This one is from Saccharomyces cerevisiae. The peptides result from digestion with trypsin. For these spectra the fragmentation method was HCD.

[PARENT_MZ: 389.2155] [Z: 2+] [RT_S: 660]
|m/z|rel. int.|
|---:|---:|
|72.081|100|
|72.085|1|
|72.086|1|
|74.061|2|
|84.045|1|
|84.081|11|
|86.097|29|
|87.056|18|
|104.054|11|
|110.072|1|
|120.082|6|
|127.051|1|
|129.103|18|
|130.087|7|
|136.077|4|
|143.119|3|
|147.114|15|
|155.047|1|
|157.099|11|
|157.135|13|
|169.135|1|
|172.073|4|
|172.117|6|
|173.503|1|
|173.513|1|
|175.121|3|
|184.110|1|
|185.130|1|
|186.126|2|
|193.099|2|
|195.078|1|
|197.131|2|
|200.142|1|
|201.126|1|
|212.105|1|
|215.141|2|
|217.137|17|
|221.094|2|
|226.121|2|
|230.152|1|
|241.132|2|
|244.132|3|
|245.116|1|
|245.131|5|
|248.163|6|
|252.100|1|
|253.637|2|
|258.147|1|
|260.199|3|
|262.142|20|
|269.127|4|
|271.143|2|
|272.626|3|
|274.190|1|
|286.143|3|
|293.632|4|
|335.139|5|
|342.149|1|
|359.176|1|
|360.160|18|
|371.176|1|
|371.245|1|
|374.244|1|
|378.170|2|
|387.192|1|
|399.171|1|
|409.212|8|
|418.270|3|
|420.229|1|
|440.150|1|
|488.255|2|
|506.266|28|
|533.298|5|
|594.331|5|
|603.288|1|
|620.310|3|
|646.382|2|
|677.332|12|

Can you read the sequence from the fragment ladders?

Neutral precursor mass: 776.416 Da, from m/z 389.2155 at charge 2+.

y ions, from the C-terminus, starting at water plus a proton (19.018):
y1 147.114: +128.096 = K
y2 248.163: +101.049 = T
y4 418.270: +170.107 = possibly A + V, or G + L/I
y5 533.298: +115.028 = D
y6 646.382: +113.084 = L/I
The gap from the last y ion to the whole peptide (MH+) is 131.04, which corresponds to M

Start at 1.007 (a proton) and follow the b series from the N-terminus:
b2 245.131: +244.124 = possibly F + P, or L/I + M
b3 360.160: +115.029 = D

The steps fix MLD[170.107 Da]TK, where a mass stands for residues that they leave open. Each L may be isoleucine.

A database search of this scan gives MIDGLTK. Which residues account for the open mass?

Gap 170.107 -> GL (170.106)
Its calculated mass is 776.410 Da, and the precursor gives 776.416.

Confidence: 0.95
Fragment assignments:
147.11  y1
248.16  y2
418.27  y4
533.30  y5
646.38  y6
245.13  b2
360.16  b3
129.10  y1-H2O
130.09  y1-NH3
230.15  y2-H2O
201.13  y4-NH3++
258.15  y5-H2O++
342.15  b3-H2O
399.17  b4-H2O
217.14  a2
286.14  IDG internal
387.19  DGLT internal
74.06  immonium T
84.08  immonium K-NH3
86.10  immonium L/I
104.05  immonium M
Another precursor seems to contribute: VGNPFDK [z=2] - b2 157.10, y2 262.14, b3 271.14, y3 409.21, y4 506.27, y5 620.31, y6 677.33